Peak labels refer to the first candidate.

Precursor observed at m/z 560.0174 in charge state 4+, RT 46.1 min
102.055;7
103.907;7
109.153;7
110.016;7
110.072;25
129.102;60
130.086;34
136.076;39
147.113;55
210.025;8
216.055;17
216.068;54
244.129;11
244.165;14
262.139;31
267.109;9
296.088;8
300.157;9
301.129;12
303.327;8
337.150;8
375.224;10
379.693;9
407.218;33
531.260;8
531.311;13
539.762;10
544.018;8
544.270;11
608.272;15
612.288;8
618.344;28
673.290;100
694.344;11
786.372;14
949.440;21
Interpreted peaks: 102.055 = Imm-E, 110.072 = Imm-H, 129.102 = y(1)-H2O, 130.086 = y(1)-NH3, 136.076 = Imm-Y, 147.113 = y(1), 244.129 = y(2)-H2O, 262.139 = y(2), 267.109 = internal HE, 301.129 = internal YH, 337.150 = b(6)++, 375.224 = y(3), 531.311 = y(5), 544.018 = p-CH4SO++++, 544.270 = p-CH4SO++++ iso1, 608.272 = b(10)++, 618.344 = y(6), 673.290 = b(6), 786.372 = b(7), 949.440 = b(8)
Peptide: TREGNDLYHEM[Oxidation]KESGVLDK, 99%
Mods: oxidation on M11
Formula: C93H149N27O35S
Intensity explained: 70%
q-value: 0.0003
From protein: ATP synthase subunit beta (atpD, B9L7Y7)
Location: 187-205
Precursor neutral mass: 2236.040 Da
Order not shown by the fragments: T1-D6, H9-E10, M11-E13, G15-V16

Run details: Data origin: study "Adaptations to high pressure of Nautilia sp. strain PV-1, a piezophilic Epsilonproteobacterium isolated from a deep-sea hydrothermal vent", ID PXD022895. Sampled organism(s): Nautilia sp. PV-1. Sample details: strain: PV-1; material: cells; genome: NZ_CP026530. The peptides come from proteins digested with trypsin. Data were collected on Q Exactive HF.